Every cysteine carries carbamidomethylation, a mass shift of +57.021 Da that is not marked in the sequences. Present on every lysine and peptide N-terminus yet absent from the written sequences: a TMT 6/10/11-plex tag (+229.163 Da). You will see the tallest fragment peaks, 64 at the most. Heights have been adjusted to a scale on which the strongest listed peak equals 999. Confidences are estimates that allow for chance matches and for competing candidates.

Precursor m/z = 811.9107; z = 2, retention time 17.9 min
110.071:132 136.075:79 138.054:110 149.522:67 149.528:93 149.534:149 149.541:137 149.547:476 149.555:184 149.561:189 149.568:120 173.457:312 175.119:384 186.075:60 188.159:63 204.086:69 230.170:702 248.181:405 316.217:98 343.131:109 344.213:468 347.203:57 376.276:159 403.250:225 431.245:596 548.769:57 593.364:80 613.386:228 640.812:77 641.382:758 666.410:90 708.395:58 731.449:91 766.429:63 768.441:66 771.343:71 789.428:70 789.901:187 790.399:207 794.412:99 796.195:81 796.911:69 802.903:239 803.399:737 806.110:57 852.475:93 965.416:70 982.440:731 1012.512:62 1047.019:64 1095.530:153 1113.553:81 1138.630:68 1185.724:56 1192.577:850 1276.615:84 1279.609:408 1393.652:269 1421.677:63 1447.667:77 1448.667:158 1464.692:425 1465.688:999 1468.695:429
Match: NSPLPNCTYATR, probability 99%
Monoisotopic mass: 1621.8085 Da
Error: -1.0 ppm
Matched intensity: 51%
Bonds covered: 9 of 11
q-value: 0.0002
Protein match: Tight junction-associated protein 1 (TJAP1, Q5JTD0)
Position in protein: 344-355
Species: Homo sapiens
Residues whose order the peaks leave open: P5-N6, A10-T11
Peaks accounted for: 136.075 (immonium Y) | 175.119 (y1) | 230.170 (intact tag) | 316.217 (a1) | 344.213 (b1) | 347.203 (y3) | 403.250 (a2) | 431.245 (b2) | 613.386 (a4) | 641.382 (b4) | 771.343 (y6) | 802.903 (precursor-18^2) | 803.399 (precursor-17^2) | 852.475 (b6) | 965.416 (y8-17) | 982.440 (y8) | 1012.512 (b7) | 1095.530 (y9) | 1113.553 (b8) | 1192.577 (y10) | 1276.615 (b9) | 1279.609 (y11)

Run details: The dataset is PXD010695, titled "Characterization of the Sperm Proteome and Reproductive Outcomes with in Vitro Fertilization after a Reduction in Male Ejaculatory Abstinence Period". In terms of species, the sample is from Homo sapiens. Conditions of this sample: material: sperm from semen; clinical group: normal. The proteins were cleaved with trypsin. Instrument: Orbitrap Fusion (fragmentation by HCD).